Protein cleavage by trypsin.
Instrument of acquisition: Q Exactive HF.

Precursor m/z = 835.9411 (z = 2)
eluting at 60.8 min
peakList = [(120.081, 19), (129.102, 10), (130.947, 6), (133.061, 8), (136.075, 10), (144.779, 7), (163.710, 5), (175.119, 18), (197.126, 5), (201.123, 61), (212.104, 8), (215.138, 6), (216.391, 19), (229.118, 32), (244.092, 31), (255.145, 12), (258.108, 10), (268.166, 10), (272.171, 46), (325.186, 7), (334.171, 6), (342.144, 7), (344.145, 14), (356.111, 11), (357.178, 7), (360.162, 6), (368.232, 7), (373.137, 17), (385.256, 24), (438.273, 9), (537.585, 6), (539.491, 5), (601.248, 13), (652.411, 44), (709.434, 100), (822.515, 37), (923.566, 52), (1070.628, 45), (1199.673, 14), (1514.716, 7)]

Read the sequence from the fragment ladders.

The precursor ion (m/z 835.9411, charge 2+) has a neutral mass of 1669.868 Da.

y series read C-terminus first; origin at water plus a proton (19.018):
y1 175.119: +156.101 = R
y2 272.171: +97.052 = P
y3 385.256: +113.085 = L/I
y ion 652.411: +267.155 = a gap of unknown composition
y ion 709.434: +57.023 = G
y ion 822.515: +113.081 = L/I
y ion 923.566: +101.051 = T
y ion 1070.628: +147.062 = F
y ion 1199.673: +129.045 = E
Spacing between the final y ion and MH+: 471.20 = a gap of unknown composition

b ladder as read from the N-terminus, with a proton (1.007) as the base:
b2 229.118: +228.111 = a gap that fits D + L/I, or E + V, or M + P (order open)
b3 344.145: +115.027 = D
b5 601.248: +257.103 = a gap that fits A + W, or E + Q (order open)

b 344.145 plus y 1199.673 differs from the neutral mass plus two protons by 128.06 = Q

Combined: [gap 228.111]DQEFTLG[gap 267.155]LPR. These steps give only the mass of each gap. L stands for leucine or isoleucine, which have the same mass.

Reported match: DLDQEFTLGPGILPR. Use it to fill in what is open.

228.111 Da is DL, whose residues add up to 228.111.
267.155 Da is PGI, whose residues add up to 267.158.
Calculated mass 1669.868 Da; observed 1669.868 Da.

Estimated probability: 99%
Labelled peaks:
- immonium F, 120.081
- y1, 175.119
- internal TL-H2O, 197.126
- a2, 201.123
- internal GPG, 212.104
- internal TL, 215.138
- b2, 229.118
- internal DQ, 244.092
- y2-NH3, 255.145
- internal QE, 258.108
- internal LGP, 268.166
- y2, 272.171
- internal LGPG, 325.186
- b3, 344.145
- internal LDQ, 357.178
- y3-NH3, 368.232
- internal DQE, 373.137
- y3, 385.256
- b5, 601.248
- y6, 652.411
- y7, 709.434
- y8, 822.515
- y9, 923.566
- y10, 1070.628
- y11, 1199.673